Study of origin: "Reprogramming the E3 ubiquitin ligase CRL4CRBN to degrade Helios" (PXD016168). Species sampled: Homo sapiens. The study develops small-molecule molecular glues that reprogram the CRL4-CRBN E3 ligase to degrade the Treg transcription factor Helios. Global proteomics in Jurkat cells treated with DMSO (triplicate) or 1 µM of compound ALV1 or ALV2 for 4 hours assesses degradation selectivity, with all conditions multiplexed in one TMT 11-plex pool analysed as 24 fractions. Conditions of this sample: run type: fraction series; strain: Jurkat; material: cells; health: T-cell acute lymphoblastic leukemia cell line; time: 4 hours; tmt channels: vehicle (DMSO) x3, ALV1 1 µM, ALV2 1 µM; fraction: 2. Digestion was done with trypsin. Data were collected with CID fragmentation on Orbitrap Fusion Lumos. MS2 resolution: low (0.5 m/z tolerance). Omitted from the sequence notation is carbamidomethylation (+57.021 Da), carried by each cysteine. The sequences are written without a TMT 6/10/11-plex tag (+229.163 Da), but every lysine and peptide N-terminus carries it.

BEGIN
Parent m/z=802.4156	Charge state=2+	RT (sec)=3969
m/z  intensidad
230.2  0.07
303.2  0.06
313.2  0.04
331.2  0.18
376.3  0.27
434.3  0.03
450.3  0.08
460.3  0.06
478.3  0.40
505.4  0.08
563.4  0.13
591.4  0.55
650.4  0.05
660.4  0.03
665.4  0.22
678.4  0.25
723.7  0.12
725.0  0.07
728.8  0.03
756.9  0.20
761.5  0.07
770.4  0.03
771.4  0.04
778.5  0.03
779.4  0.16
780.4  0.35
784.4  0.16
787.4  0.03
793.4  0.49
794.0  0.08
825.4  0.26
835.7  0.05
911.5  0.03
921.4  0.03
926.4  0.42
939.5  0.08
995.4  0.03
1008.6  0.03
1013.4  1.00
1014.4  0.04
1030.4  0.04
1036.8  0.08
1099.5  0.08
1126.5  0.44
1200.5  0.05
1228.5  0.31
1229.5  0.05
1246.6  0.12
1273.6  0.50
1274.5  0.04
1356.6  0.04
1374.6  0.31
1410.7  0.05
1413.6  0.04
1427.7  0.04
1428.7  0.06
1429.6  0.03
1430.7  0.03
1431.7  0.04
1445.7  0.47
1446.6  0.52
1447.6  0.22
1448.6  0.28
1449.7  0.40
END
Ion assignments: 376.3 (y1 +K) | 505.4 (y2 +E) | 665.4 (y3 +C) | 825.4 (y4 +C) | 926.4 (y5 +T) | 1013.4 (y6 +S) | 1126.5 (y7 +L) | 1273.6 (y8 +F) | 331.2 (b1 +T) | 478.3 (b2 +F) | 591.4 (b3 +L) | 678.4 (b4 +S) | 779.4 (b5 +T) | 939.5 (b6 +C) | 1099.5 (b7 +C) | 1228.5 (b8 +E) | 995.4 (y6-H2O) | 460.3 (b2-H2O) | 660.4 (b4-H2O) | 761.5 (b5-H2O) | 921.4 (b6-H2O) | 303.2 (a1) | 450.3 (a2) | 563.4 (a3) | 650.4 (a4) | 911.5 (a6) | 1200.5 (a8) | 793.4 (precursor-H2O++) | 1014.4 (y6 isotope) | 1229.5 (b8 isotope) | 1274.5 (y8 isotope)
Top hit: TFLSTCCEK
Posterior probability: 99%
Could also be: none close
PTMs: only the fixed ones
Chemical formula: C63[13C]8H116N14[15N]2O21S2
Calculated mass: 1602.8151 Da
Precursor mass error: +0.9 ppm
Matched intensity: 61%
Backbone bonds with an ion: 8 of 8
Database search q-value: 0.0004
Species: Homo sapiens
Measured neutral mass: 1602.817 Da
Stretches of unproven order: none